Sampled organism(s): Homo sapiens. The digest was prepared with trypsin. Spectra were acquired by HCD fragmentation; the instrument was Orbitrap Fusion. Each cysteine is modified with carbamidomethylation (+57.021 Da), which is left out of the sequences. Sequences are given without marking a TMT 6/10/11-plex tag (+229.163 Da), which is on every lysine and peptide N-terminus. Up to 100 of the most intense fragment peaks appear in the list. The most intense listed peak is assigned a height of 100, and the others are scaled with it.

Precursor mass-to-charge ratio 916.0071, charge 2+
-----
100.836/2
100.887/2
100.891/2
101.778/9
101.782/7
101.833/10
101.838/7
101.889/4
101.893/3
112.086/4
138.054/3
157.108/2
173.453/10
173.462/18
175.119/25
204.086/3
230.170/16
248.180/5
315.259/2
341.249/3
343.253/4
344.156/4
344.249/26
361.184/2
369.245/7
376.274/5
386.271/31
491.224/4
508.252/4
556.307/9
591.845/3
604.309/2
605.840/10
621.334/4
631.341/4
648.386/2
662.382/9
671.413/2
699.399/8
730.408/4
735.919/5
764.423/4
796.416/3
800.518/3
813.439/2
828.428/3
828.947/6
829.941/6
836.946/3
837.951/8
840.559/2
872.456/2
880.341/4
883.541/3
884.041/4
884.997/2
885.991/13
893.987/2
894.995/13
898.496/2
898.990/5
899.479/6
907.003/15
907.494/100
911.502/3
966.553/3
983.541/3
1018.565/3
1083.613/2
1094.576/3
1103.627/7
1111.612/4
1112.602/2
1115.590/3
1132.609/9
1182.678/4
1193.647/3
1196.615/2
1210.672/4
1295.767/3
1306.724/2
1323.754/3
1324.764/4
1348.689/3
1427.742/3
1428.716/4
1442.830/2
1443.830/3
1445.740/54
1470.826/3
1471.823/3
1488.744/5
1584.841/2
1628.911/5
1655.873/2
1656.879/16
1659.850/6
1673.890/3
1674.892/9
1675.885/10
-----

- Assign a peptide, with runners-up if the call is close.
  RPSENLGQVLFGER
ID confidence: 0.99

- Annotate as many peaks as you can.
  112.09 (imm R-NH3), 157.11 (y1-H2O), 175.12 (y1), 230.17 (cleaved tag), 344.16 (y3-NH3), 361.18 (y3), 386.27 (b1), 491.22 (y4-NH3), 508.25 (y4), 556.31 (b8++), 604.31 (y5-NH3), 605.84 (b9++), 621.33 (y5), 662.38 (b10++), 699.40 (b4), 735.92 (b11++), 764.42 (b12++), 796.42 (b5-NH3), 813.44 (b5), 828.95 (b13++), 907.00 (precursor-H2O++), 907.49 (precursor-NH3++), 983.54 (b7), 1018.57 (y9), 1083.61 (a8), 1094.58 (b8-NH3), 1111.61 (b8), 1115.59 (y10-NH3), 1132.61 (y10), 1182.68 (a9), 1193.65 (b9-NH3), 1210.67 (b9), 1295.77 (a10), 1306.72 (b10-NH3), 1323.75 (b10), 1324.76 (b10 isotope), 1348.69 (y12), 1427.74 (y13-H2O), 1428.72 (y13-NH3), 1442.83 (a11), 1443.83 (a11 isotope), 1445.74 (y13), 1470.83 (b11), 1471.82 (b11 isotope), 1656.88 (b13)

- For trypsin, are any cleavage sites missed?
  None present.